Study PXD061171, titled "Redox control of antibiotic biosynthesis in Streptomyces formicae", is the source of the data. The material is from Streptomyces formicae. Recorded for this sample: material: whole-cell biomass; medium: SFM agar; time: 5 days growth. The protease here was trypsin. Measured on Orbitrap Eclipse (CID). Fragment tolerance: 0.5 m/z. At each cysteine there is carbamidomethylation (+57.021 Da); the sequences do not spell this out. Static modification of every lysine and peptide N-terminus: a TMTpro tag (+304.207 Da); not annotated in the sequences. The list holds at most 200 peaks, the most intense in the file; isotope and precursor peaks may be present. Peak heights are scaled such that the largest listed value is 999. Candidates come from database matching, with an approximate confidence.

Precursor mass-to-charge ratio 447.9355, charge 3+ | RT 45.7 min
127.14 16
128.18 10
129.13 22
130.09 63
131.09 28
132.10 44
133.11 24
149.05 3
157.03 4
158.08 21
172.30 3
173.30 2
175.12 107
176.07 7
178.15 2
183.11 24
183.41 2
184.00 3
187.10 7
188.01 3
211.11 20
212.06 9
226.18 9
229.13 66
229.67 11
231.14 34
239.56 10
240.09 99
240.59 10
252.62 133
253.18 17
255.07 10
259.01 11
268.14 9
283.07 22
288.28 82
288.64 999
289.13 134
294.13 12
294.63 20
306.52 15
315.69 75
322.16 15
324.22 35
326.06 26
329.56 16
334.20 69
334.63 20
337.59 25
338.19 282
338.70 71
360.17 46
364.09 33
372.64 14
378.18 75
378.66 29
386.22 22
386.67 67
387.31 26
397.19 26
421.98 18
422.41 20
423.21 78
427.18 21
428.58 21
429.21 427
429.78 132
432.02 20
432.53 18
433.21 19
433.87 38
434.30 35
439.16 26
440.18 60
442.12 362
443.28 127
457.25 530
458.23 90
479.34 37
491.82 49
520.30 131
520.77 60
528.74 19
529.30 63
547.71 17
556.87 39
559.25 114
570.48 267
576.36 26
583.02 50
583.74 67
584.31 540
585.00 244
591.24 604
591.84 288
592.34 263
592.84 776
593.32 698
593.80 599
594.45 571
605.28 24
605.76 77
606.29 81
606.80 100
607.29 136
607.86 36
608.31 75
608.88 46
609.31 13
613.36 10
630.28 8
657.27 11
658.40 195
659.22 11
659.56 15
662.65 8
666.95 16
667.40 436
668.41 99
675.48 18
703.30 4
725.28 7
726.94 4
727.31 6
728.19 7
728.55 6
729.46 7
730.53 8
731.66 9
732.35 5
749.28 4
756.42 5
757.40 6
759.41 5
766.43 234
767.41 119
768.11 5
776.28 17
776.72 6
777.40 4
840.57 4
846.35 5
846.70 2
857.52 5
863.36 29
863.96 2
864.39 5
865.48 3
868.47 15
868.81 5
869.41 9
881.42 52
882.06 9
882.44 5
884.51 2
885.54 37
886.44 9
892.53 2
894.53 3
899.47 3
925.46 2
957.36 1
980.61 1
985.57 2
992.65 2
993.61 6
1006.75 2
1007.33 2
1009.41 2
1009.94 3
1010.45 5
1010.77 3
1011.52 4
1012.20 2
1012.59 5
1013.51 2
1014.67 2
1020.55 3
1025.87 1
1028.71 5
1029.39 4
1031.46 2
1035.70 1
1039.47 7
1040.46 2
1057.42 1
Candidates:
1. RDVPLPGQR (0.99)
Modified residues: only the fixed ones
Theoretical neutral mass: 1340.7849 Da
Error: -0.2 ppm
Share of listed intensity explained: 38%
Cleavages seen: 8 of 8
Measured neutral mass: 1340.785 Da
Residues whose order the peaks leave open: none
Matched peaks: b2^2 (288.64), b8^2 (584.31), y4 (457.25), y6 (667.40), precursor-H2O^3 (442.12), b3^2 (338.19), y5 (570.48), y7 (766.43), b3-NH3 (658.40), b7^2 (520.30), y7 M+1 (767.41), b2-NH3 (559.25), y1 (175.12), y6 M+1 (668.41), y4 M+1 (458.23), y6^2 (334.20), y4^2 (229.13), y8 (881.42), b6^2 (491.82), y3 (360.17), b5 (885.54), b2 (576.36), y1-NH3 (158.08), b3-NH3 M+1 (659.22), b5 M+1 (886.44)